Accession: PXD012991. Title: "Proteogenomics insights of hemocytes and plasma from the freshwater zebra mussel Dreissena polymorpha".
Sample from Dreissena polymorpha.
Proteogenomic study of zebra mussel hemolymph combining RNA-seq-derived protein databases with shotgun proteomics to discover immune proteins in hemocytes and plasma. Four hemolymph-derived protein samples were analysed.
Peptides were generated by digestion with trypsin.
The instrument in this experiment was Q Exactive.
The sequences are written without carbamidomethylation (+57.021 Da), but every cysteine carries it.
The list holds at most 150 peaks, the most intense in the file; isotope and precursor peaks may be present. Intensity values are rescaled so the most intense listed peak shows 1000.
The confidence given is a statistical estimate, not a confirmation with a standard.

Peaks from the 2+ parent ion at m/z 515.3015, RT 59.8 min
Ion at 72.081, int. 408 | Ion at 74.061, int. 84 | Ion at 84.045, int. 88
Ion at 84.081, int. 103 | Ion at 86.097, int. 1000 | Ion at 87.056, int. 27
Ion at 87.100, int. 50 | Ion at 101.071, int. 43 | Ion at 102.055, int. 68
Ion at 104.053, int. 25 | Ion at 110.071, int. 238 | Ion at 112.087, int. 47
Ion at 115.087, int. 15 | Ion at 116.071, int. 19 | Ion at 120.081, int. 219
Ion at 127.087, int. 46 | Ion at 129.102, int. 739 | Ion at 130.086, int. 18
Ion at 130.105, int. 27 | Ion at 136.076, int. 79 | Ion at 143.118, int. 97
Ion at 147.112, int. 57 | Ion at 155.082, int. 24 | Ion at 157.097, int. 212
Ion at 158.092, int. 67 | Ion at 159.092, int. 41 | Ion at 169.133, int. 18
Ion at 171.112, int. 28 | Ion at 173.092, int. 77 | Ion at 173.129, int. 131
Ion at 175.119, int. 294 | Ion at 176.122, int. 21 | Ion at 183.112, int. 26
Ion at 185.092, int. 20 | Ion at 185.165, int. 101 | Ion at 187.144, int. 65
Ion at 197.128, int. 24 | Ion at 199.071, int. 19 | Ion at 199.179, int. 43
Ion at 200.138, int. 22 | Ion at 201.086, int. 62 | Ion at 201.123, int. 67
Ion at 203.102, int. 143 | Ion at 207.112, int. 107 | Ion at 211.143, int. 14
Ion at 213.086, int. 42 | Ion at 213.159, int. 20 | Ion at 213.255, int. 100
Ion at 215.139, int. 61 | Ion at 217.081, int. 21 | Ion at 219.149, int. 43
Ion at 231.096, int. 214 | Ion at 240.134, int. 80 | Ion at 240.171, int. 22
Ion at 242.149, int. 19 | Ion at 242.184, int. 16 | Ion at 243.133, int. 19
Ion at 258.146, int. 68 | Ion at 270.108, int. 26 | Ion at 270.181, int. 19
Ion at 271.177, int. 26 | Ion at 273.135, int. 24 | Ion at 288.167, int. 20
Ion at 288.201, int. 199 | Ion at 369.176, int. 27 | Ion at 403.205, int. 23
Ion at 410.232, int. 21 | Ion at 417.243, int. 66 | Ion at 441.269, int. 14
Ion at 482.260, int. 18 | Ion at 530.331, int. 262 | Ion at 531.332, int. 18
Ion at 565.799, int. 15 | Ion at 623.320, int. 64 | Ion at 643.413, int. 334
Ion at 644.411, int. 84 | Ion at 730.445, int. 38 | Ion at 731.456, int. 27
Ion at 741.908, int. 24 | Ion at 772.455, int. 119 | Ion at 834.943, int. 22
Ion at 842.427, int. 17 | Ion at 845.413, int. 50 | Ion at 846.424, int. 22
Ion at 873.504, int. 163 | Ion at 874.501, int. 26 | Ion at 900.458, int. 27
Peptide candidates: {"GVTEIIEIR": "99%"}
Mods: none
Chemical formula: C45H80N12O15
Calculated mass: 1028.5866 Da
Precursor error: +1.8 ppm
Explained intensity: 69%
Cleavages seen: 7 of 8
Taxon: Dreissena polymorpha
Observed mass: 1028.588 Da
Order not fixed by the main ion series: G1-V2
Interpreted peaks:
Imm-L/I	86.097
a2	129.102
Imm-V	72.081
y5	643.413
y1	175.119
y4	530.331
TE internal	231.096
b2	157.097
y2	288.201
y7	873.504
TE-CO internal	203.102
VT-CO internal	173.129
y6	772.455
Imm-E-H2O	84.045
Imm-T	74.061
y5 isotope	644.411
b3-H2O	240.134
b3	258.146
Imm-E	102.055
y1-NH3	158.092
VT internal	201.123
y3	417.243
EI-CO internal	215.139
Imm-L/I isotope	87.100
Imm-R-NH3	112.087
TE-H2O internal	213.086
b4-H2O	369.176
a2 isotope	130.105
y2-NH3	271.177
y7 isotope	874.501
VT-H2O internal	183.112
y1 isotope	176.122
EI internal	243.133
b5-H2O	482.260
y4 isotope	531.332